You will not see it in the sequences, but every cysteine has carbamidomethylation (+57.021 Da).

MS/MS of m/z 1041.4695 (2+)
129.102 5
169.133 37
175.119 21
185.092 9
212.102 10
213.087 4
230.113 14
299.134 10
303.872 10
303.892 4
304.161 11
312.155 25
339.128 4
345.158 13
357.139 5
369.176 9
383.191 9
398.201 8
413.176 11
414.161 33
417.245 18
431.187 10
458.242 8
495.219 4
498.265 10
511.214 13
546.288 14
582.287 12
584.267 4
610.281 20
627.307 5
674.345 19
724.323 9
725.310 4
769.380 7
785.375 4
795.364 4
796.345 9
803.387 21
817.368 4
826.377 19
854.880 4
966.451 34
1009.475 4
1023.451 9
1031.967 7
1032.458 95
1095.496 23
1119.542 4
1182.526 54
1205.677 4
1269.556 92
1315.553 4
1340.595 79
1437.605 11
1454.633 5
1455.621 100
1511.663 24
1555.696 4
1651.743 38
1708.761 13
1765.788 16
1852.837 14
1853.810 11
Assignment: QTSGGPVDASSEYQ(+0.98)QELER (very high)
Chemical formula: C85H132N24O37; Intensity explained: 80%; Cleavages seen: 16 of 18; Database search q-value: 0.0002; From protein: ATP synthase peripheral stalk subunit F6, mitochondrial (ATP5PF, P18859); Residues: 55-73; Species: Homo sapiens; Order not fixed by the main ion series: Q1-T2, P6-V7
Fragment annotation:
175.119	y1
212.102	b2-H2O
213.087	b2-NH3
230.113	b2
299.134	b3-H2O
304.161	y2
312.155	PVD internal
357.139	b4-NH3
369.176	GPVD internal
383.191	PVDA internal
413.176	b5-H2O
414.161	b5-NH3
417.245	y3
431.187	b5
511.214	b6-NH3
546.288	y4
610.281	b7-NH3
627.307	b7
674.345	y5
724.323	b8-H2O
725.310	b8-NH3
785.375	y6-H2O
795.364	b9-H2O
796.345	b9-NH3
803.387	y6
817.368	y14-H2O^2+
826.377	y14^2+
854.880	y15^2+
966.451	y7
1032.458	p-H2O^2+
1095.496	y8
1182.526	y9
1269.556	y10
1340.595	y11
1437.605	y12-H2O
1455.621	y12
1651.743	y14
1708.761	y15
1765.788	y16

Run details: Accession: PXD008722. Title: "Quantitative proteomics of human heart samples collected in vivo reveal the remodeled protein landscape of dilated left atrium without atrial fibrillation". Source organism: Homo sapiens. The sample: material: right atrium biopsy; clinical group: mitral valve regurgitation; fraction: 10. Digestion was done with trypsin. The fragmentation method was HCD, and the measurements were made on Q Exactive.